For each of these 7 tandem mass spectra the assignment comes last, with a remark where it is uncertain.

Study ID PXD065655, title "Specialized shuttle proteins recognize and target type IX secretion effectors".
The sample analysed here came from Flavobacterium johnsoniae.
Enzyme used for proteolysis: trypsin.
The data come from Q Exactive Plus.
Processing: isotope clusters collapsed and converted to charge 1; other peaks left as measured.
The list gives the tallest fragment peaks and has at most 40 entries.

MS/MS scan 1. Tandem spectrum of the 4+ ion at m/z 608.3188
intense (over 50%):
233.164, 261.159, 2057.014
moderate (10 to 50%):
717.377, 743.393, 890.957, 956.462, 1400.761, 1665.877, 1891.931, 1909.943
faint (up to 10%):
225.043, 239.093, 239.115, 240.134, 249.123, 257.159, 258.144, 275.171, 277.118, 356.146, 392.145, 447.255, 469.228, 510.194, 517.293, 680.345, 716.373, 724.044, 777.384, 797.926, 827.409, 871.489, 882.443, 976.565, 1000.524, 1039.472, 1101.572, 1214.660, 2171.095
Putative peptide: IFLFEDAGHSVLTEKPEEIQK
Confidence in the match: almost certain, 99%
Neutral mass: 2429.246 Da
Annotated peaks:
ion	m/z
y2	275.171
y4	517.293
y6	743.393
y7	871.489
y8	1000.524
y9	1101.572
y10	1214.660
y12	1400.761
y14++	797.926
y15	1665.877
y16++	890.957
y17	1909.943
y18	2057.014
y19+++	724.044
b2	261.159
y2-H2O	257.159
y2-NH3	258.144
y16-NH3++	882.443
y17-H2O	1891.931
a2	233.164
internal FE-CO	249.123
internal FE	277.118
internal PEE	356.146
internal FED	392.145
internal PEEI	469.228

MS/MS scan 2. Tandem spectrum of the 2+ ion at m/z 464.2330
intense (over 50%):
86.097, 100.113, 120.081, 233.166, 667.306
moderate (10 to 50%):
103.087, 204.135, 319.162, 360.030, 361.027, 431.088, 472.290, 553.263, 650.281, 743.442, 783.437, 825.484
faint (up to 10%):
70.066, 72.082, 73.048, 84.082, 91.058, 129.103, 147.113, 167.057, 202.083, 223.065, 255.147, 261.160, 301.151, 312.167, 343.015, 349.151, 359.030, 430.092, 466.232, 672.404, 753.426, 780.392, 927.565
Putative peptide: FINSFDGK
Confidence in the match: almost certain, 99%
Neutral mass: 926.451 Da
Annotated peaks:
ion	m/z
y1	147.113
y2	204.135
y3	319.162
y4	466.232
y5	553.263
y6	667.306
y7	780.392
b2	261.160
y1-H2O	129.103
y3-H2O	301.151
y6-NH3	650.281
a2	233.166
internal NS	202.083
internal NSF	349.151
immonium K-NH3	84.082
immonium L/I	86.097
immonium F	120.081

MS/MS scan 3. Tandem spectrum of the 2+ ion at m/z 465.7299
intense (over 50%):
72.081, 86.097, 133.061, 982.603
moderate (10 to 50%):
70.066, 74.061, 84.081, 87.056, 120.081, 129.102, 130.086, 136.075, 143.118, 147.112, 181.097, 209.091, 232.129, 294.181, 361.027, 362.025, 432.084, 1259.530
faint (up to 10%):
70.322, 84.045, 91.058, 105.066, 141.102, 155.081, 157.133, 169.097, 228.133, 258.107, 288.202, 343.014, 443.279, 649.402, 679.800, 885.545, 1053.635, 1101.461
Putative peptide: AGAELEGAVN
Confidence in the match: about even, 60%
Neutral mass: 929.445 Da
Annotated peaks:
ion	m/z
y1	133.061
y2	232.129
internal GAV	228.133
internal GAE	258.107
immonium V	72.081
immonium E-H2O	84.045
immonium L/I	86.097
immonium N	87.056

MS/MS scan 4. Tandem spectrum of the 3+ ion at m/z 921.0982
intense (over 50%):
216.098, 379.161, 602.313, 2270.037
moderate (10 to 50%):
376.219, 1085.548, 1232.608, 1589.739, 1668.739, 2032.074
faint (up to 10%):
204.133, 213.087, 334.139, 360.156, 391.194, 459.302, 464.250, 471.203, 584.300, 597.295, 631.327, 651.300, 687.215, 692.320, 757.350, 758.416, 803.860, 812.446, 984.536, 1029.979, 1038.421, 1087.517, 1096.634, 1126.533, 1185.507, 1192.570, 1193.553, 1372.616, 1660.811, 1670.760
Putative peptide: TNYLPDFSYAGYHFGESPIPETAGK
Confidence in the match: highly likely, 90%
Neutral mass: 2760.273 Da
Annotated peaks:
ion	m/z
y2	204.133
y4	376.219
y6	602.313
y8	812.446
y11	1085.548
y12	1232.608
y15	1589.739
y16	1660.811
y21	2270.037
b2	216.098
b3	379.161
b21++	1193.553
y6-H2O	584.300
y21-H2O++	1126.533
internal PD	213.087
internal FGE	334.139
internal PDF	360.156
internal NYL	391.194

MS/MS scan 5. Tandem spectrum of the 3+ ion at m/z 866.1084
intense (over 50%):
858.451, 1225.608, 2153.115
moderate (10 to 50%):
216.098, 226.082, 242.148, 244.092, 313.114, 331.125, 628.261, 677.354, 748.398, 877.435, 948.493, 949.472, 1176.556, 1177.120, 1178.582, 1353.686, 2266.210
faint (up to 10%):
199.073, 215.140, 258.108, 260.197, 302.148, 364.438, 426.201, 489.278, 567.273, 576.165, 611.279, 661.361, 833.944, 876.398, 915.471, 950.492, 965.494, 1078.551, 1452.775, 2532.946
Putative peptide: NESIGTETVNVVKPYSPTISDAFK
Confidence in the match: highly likely, 90%
Neutral mass: 2595.303 Da
Annotated peaks:
ion	m/z
y5	567.273
y9	965.494
y11	1225.608
y12++	677.354
y13	1452.775
y20	2153.115
y21	2266.210
y22++	1177.120
b2	244.092
b3	331.125
b2-H2O	226.082
b3-H2O	313.114
b4-H2O	426.201
a2	216.098
internal TI	215.140

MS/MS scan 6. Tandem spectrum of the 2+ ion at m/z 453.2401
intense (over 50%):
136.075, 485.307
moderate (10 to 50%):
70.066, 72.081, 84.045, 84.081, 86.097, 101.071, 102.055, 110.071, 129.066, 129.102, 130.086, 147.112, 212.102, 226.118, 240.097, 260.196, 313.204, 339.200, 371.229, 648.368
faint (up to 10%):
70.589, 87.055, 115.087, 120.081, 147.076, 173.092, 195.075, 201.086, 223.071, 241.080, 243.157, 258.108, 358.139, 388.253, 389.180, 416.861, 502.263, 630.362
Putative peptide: EQYPQIK
Confidence in the match: almost certain, 99%
Neutral mass: 904.466 Da
Annotated peaks:
ion	m/z
y1	147.112
y2	260.196
y3	388.253
y4	485.307
y4++	243.157
y5	648.368
b2	258.108
y1-H2O	129.102
y1-NH3	130.086
y3-NH3	371.229
b2-H2O	240.097
b2-NH3	241.080
a1	102.055
internal PQ	226.118
internal PQI	339.200
internal QYP	389.180
internal YPQI	502.263
immonium P	70.066
immonium E-H2O	84.045
immonium K-NH3	84.081
immonium L/I	86.097
immonium Q	101.071
immonium Y	136.075

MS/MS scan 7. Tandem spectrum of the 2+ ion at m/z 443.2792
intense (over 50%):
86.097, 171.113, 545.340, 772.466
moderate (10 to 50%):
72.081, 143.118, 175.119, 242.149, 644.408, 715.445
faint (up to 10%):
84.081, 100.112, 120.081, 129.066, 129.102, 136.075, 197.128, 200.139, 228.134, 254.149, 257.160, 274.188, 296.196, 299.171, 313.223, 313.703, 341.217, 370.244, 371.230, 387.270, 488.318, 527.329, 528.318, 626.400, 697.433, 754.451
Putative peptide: LGAVGTIVR
Confidence in the match: almost certain, 99%
Neutral mass: 884.544 Da
Annotated peaks:
ion	m/z
y1	175.119
y2	274.188
y3	387.270
y4	488.318
y5	545.340
y6	644.408
y7	715.445
y8	772.466
b2	171.113
b3	242.149
b4	341.217
y2-NH3	257.160
y3-NH3	370.244
y5-H2O	527.329
y5-NH3	528.318
y6-H2O	626.400
y6-H2O++	313.703
y7-H2O	697.433
y8-H2O	754.451
a2	143.118
a4	313.223
internal GA	129.066
internal GAV	228.134
internal VGTI	371.230
immonium V	72.081
immonium L/I	86.097